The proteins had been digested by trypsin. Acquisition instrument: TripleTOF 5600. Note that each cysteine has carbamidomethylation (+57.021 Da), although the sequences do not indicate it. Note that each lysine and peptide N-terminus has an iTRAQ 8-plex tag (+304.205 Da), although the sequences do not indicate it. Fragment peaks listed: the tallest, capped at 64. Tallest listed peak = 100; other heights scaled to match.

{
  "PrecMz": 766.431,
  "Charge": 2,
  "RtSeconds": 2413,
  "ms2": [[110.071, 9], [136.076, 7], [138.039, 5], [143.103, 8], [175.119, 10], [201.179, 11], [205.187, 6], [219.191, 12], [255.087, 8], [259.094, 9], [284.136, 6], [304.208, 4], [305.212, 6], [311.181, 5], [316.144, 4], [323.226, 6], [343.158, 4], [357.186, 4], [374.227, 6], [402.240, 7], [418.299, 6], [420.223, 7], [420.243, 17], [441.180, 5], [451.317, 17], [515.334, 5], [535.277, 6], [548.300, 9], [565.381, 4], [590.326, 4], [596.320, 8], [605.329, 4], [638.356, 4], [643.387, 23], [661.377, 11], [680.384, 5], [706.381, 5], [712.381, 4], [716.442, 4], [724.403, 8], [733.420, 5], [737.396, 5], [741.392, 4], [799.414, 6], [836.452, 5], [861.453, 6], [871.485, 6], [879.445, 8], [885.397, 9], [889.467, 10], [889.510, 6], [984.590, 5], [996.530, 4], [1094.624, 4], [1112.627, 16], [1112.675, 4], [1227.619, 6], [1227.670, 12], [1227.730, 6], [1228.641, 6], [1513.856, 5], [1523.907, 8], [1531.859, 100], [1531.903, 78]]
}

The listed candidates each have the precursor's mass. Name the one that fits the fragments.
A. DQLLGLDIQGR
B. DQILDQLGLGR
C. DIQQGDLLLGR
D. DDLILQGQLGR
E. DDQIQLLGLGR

B (DQILDQLGLGR).

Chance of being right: 99%
Identified fragments:
175.119,y1
305.212,whole tag
402.240,y4
420.243,b1
515.334,y5
548.300,b2
643.387,y6
661.377,b3
741.392,y7-NH3
871.485,y8
889.510,b5
984.590,y9
1094.624,y10-H2O
1112.627,y10